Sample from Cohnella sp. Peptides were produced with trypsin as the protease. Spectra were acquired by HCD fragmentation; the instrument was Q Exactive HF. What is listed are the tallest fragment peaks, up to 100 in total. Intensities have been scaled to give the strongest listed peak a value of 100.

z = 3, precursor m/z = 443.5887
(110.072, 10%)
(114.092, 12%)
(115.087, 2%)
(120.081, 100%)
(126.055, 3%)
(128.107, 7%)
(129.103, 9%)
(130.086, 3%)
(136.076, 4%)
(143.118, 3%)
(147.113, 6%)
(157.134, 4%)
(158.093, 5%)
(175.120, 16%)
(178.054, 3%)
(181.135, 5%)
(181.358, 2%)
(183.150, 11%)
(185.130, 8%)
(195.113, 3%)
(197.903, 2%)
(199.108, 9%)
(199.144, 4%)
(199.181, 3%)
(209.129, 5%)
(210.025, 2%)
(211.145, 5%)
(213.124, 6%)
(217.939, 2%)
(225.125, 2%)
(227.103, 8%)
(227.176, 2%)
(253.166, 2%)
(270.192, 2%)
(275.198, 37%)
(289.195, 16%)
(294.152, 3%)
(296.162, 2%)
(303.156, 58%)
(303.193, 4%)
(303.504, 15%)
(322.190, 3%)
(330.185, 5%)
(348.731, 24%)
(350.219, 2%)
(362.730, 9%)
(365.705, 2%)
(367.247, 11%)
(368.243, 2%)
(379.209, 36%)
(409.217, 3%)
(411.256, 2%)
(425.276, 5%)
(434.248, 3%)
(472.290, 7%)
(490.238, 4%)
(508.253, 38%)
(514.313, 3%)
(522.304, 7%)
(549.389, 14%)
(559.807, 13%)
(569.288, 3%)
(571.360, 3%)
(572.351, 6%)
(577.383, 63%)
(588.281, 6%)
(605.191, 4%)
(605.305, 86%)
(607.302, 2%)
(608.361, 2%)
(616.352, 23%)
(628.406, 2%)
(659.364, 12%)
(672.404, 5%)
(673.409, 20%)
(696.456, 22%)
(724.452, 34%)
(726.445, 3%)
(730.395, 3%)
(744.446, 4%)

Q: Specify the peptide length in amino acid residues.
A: 11 residues.

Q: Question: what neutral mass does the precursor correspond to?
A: First m/z − 1.00728, then × 3: 1327.744 Da.

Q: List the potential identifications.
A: PIRPLFPEGFR [99%]

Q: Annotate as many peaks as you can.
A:
120.081  immonium F
158.093  y1-NH3
175.120  y1
183.150  a2
199.108  internal-PE-CO
211.145  b2
227.103  internal-PE
270.192  internal-IR
289.195  b5++
294.152  y5-H2O++
303.156  y5++
322.190  y2
350.219  b3-NH3
362.730  b6++
367.247  b3
379.209  y3
411.256  b7++
490.238  y4-H2O
508.253  y4
514.313  internal-RPLF
549.389  a5
559.807  y9++
577.383  b5
588.281  y5-NH3
605.305  y5
616.352  y10++
696.456  a6
724.452  b6

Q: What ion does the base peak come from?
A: For m/z 120.081, the assignment is immonium F: the immonium ion of phenylalanine.